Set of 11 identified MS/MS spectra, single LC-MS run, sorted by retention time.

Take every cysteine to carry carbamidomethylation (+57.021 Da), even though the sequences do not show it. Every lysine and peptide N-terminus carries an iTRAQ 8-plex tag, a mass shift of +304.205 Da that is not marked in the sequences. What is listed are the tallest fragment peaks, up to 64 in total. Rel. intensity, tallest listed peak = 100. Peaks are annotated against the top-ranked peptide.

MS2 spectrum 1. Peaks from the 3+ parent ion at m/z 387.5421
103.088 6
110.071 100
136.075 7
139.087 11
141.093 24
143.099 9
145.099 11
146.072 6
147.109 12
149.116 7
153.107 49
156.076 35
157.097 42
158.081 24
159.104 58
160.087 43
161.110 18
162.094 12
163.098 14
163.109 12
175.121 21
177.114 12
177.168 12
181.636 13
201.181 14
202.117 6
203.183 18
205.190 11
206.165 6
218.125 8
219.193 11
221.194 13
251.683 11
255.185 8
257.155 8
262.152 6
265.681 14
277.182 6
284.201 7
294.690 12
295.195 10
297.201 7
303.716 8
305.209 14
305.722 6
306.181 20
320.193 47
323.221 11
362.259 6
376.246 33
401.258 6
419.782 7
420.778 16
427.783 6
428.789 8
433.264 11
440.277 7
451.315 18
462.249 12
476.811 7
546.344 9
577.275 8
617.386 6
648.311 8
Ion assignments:
110.071 → H immonium
175.121 → y(1)
257.155 → b(2)(2+)
376.246 → b(1)
462.249 → y(4)
577.275 → y(5)
648.311 → y(6)
Matches:
  AHADVGMR - 0.95
Formula: C41[13C]7H81N16[15N]O14S
Intensity explained: 19%
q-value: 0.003
Residues whose order the peaks leave open: V5-M7

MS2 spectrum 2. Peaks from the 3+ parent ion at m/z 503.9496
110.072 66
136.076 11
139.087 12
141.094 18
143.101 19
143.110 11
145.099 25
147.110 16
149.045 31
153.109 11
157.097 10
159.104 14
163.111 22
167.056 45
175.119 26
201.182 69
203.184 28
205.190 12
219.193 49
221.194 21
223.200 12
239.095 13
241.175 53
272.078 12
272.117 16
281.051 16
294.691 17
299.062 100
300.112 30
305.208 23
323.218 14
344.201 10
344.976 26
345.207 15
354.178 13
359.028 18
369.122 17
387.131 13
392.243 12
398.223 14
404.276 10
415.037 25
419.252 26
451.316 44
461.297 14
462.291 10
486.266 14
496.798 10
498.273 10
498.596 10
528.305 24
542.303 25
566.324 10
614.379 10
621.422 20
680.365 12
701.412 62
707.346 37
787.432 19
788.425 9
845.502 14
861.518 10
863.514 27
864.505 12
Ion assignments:
110.072 → H immonium
294.691 → y(2)(2+)
419.252 → b(1)
451.316 → y(1)
498.273 → parent-17(3+)
566.324 → b(2)
680.365 → b(3)
Matches:
  NFNQGGHK - 0.90
Formula: C52[13C]14H104N20[15N]2O18
Intensity explained: 13%
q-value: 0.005
Residues whose order the peaks leave open: Q4-G6

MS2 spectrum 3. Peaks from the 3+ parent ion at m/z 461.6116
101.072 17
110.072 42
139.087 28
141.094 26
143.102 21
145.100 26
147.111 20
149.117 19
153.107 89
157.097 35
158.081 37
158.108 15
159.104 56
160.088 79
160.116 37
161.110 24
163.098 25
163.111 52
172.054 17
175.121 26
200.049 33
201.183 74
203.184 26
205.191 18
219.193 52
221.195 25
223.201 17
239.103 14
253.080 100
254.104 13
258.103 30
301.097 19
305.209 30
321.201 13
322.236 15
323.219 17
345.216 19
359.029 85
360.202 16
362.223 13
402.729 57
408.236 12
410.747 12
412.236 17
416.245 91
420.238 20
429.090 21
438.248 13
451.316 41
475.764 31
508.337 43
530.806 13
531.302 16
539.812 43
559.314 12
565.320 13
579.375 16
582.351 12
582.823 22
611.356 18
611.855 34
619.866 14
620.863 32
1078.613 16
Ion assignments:
345.216 → b(3)(2+)
402.729 → b(4)(2+)
420.238 → b(1)
438.248 → b(5)(2+)
451.316 → y(1)
508.337 → y(2)
559.314 → b(2)-17
579.375 → y(3)
Matches:
  DRLDAGK - 0.90
Formula: C45[13C]14H103N17[15N]2O18
Intensity explained: 11%
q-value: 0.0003
Residues whose order the peaks leave open: R2-L3

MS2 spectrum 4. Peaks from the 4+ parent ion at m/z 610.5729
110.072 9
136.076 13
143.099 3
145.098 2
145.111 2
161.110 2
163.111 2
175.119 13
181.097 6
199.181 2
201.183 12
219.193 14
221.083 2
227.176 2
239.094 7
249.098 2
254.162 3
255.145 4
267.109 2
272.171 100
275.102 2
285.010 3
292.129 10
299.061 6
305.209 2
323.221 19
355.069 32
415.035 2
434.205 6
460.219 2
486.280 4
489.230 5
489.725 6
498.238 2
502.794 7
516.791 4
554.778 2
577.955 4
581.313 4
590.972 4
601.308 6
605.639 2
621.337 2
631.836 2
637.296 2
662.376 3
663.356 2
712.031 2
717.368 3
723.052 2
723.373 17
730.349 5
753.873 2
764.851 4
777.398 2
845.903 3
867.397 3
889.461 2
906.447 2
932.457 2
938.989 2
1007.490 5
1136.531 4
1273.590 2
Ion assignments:
110.072 → H immonium
136.076 → Y immonium
175.119 → y(1)
249.098 → internal-HE-18
254.162 → y(2)-18
255.145 → y(2)-17
267.109 → internal-HE
272.171 → y(2)
516.791 → b(6)(2+)
581.313 → b(7)(2+)
631.836 → b(8)(2+)
662.376 → internal-DKN
723.373 → b(13)(3+)
753.873 → b(10)(2+)
Matches:
  YQVSIHETEDKNDPR - 0.90
Formula: C91[13C]14H167N29[15N]2O35
Intensity explained: 44%
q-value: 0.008
Residues whose order the peaks leave open: Y1-H6, E9-D10, K11-D13

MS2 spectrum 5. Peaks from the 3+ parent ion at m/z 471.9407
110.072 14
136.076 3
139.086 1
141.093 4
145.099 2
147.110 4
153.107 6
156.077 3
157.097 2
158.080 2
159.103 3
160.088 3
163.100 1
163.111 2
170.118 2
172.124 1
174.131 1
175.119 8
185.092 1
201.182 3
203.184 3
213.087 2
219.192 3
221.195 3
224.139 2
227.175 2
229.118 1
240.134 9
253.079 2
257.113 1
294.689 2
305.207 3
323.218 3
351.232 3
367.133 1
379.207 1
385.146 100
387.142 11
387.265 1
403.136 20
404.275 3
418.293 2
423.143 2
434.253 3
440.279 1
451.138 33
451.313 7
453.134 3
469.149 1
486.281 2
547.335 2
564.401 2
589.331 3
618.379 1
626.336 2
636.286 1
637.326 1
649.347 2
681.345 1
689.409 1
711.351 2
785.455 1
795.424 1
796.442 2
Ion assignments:
110.072 → H immonium
175.119 → y(1)
434.253 → b(1)
547.335 → b(2)
618.379 → b(3)
626.336 → y(5)
689.409 → b(4)
796.442 → y(7)
Matches:
  EIAAVSNIHR - 0.90
Formula: C54[13C]7H104N19[15N]O18
Intensity explained: 10%
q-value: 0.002
Source protein: Putative helicase SKI2W-like (C7M84_010845, A0A423UA82)
Residues whose order the peaks leave open: S6-H9

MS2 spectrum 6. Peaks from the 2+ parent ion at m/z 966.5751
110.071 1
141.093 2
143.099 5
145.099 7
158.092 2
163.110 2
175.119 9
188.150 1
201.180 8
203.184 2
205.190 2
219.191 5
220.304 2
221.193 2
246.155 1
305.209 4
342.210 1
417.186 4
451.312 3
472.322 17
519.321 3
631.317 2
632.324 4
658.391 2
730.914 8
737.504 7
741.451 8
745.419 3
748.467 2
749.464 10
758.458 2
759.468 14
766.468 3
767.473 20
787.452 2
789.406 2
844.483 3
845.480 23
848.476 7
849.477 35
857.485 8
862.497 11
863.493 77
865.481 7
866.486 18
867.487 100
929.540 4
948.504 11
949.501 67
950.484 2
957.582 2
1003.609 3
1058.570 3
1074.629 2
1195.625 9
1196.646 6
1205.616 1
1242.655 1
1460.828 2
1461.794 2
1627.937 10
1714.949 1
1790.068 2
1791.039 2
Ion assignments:
110.071 → H immonium
158.092 → y(1)-17
175.119 → y(1)
246.155 → y(2)
305.209 → cleaved tag
342.210 → y(3)-17
472.322 → y(4)
658.391 → y(6)
730.914 → b(8)(2+)
737.504 → b(1)
745.419 → y(7)
787.452 → b(9)(2+)
929.540 → y(9)
957.582 → parent-18(2+)
1003.609 → b(3)
1058.570 → y(10)
1074.629 → b(4)
1195.625 → y(11)
1460.828 → b(8)
Matches:
  KHEAISADILAR - 0.90
Formula: C71[13C]14H146N24[15N]2O24
Intensity explained: 14%
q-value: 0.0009
Residues whose order the peaks leave open: A7-D8

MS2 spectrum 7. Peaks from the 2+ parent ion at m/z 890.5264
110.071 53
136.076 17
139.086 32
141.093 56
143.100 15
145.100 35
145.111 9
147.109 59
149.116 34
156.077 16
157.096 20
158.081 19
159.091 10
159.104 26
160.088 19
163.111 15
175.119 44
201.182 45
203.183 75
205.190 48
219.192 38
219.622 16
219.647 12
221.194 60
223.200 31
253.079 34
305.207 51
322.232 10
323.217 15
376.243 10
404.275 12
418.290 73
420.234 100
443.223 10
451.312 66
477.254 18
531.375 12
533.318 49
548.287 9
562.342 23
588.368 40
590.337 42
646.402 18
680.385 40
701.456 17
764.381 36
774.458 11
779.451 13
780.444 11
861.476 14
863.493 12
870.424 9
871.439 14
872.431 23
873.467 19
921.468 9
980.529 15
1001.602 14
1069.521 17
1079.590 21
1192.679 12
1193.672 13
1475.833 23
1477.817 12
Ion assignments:
110.071 → H immonium
420.234 → b(1)
451.312 → y(1)
533.318 → b(2)
588.368 → y(2)
680.385 → b(3)
701.456 → y(3)
779.451 → b(4)
980.529 → b(6)
1001.602 → y(6)
1079.590 → b(7)
1192.679 → b(8)
1193.672 → b(8) M+1
Matches:
  DLFVSNVIHK - 0.99
Formula: C68[13C]14H134N20[15N]2O21
Intensity explained: 26%
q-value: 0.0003
Residues whose order the peaks leave open: S5-N6

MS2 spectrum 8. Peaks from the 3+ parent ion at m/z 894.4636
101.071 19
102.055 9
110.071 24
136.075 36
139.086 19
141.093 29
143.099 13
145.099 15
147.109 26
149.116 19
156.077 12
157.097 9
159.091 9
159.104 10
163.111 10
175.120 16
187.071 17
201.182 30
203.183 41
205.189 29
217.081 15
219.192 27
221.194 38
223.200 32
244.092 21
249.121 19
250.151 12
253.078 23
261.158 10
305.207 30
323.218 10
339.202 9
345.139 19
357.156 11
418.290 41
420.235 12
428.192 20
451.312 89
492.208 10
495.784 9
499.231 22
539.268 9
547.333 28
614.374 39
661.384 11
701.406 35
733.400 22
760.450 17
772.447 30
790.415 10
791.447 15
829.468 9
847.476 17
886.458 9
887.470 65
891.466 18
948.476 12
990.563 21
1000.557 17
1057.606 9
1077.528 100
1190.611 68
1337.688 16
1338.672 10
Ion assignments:
101.071 → Q immonium
102.055 → E immonium
136.075 → Y immonium
187.071 → internal-EG
217.081 → internal-TD
244.092 → internal-DQ
249.121 → internal-FT
261.158 → internal-IF
345.139 → internal-TDQ
418.290 → b(1)
451.312 → y(1)
492.208 → internal-FTDQ
547.333 → b(2)
614.374 → y(2)
701.406 → y(3)
733.400 → b(4)
772.447 → y(4)
790.415 → b(5)
887.470 → y(5)
891.466 → b(6)
948.476 → b(7)
1000.557 → y(6)
1077.528 → b(8)
1190.611 → b(9)
1337.688 → b(10)
Matches:
  LEGEGTGEIFTDQIDASYK - 0.99
Formula: C104[13C]14H185N27[15N]2O41
Intensity explained: 52%
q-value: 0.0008
Source protein: MAM domain-containing protein (C7M84_015675, A0A423SPZ7)
Residues whose order the peaks leave open: G3-E4, T11-Q13

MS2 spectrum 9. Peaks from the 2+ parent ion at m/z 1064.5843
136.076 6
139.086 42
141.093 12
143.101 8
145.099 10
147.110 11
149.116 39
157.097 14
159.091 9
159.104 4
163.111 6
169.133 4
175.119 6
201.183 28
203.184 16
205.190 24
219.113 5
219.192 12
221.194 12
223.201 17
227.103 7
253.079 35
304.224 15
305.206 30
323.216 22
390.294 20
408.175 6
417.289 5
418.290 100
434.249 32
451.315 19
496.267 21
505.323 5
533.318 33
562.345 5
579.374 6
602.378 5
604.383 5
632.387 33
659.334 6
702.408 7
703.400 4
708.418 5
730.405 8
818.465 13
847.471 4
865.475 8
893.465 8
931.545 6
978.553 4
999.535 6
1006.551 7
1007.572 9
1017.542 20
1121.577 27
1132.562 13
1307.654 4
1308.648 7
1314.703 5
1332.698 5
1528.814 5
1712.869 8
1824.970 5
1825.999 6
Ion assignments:
136.076 → Y immonium
159.091 → W immonium
451.315 → y(1)
562.345 → y(2)-17
579.374 → y(2)
702.408 → a(3)
708.418 → y(3)
730.405 → b(3)
865.475 → a(4)
893.465 → b(4)
978.553 → a(5)
1006.551 → b(5)
1007.572 → y(5)
1121.577 → b(6)
1307.654 → b(7)
Matches:
  VYYYLDWIEQK - 0.90
Formula: C89[13C]14H150N20[15N]2O26
Intensity explained: 15%
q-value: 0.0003
Residues whose order the peaks leave open: V1-Y3

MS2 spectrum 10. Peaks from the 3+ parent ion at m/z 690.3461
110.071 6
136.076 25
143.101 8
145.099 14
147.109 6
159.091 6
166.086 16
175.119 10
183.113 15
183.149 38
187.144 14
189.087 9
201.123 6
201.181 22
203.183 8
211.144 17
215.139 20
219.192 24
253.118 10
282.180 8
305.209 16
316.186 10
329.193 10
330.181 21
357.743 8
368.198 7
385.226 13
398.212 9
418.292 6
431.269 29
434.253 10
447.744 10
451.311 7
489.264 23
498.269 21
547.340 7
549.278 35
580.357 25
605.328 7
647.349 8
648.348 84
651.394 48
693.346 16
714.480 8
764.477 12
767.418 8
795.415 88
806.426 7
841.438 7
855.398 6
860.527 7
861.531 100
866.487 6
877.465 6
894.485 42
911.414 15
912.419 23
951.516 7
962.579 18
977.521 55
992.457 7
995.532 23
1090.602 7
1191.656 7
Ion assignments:
159.091 → W immonium
175.119 → y(1)
305.209 → cleaved tag
329.193 → y(3)
693.346 → b(3)
806.426 → b(4)
877.465 → b(5)
992.457 → y(8)
Matches:
  WSDIAAECENFLGPR - 0.90
Formula: C84[13C]7H137N24[15N]O28S
Intensity explained: 7%
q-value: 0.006
Residues whose order the peaks leave open: W1-D3, A6-E7, C8-L12, G13-P14

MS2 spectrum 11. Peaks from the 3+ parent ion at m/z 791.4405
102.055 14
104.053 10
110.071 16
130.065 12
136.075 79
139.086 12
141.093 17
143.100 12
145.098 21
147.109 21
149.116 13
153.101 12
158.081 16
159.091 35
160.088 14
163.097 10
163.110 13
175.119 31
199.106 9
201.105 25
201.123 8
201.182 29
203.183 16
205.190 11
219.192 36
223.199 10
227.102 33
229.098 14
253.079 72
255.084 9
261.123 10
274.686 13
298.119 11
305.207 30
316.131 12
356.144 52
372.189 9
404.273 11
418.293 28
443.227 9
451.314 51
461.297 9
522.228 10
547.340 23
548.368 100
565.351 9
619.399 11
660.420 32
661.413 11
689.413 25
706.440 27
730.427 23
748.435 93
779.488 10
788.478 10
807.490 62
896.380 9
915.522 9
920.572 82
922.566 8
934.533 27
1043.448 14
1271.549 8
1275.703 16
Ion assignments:
102.055 → E immonium
104.053 → M immonium
136.075 → Y immonium
274.686 → y(2)(2+)
298.119 → internal-PMS-18
316.131 → internal-PMS
356.144 → internal-PEE
418.293 → b(1)
451.314 → y(1)
547.340 → b(2)
548.368 → y(2)
619.399 → y(3)
660.420 → b(3)
689.413 → y(4)-17
706.440 → y(4)
779.488 → a(4)
807.490 → b(4)
920.572 → b(5)
934.533 → y(6)
1275.703 → b(8)
Matches:
  LELFLPEEYPMSAPK - 0.99
Formula: C97[13C]14H174N22[15N]2O30S
Intensity explained: 46%
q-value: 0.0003
Source protein: UBC core domain-containing protein (C7M84_007144, A0A3R7ML74)
Residues whose order the peaks leave open: P6-E8, P10-M11

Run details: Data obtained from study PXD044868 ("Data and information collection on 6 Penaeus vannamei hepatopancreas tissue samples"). The sample comes from Penaeus vannamei. Peptides were generated by digestion with trypsin. Note that the instrument was Q Exactive HF.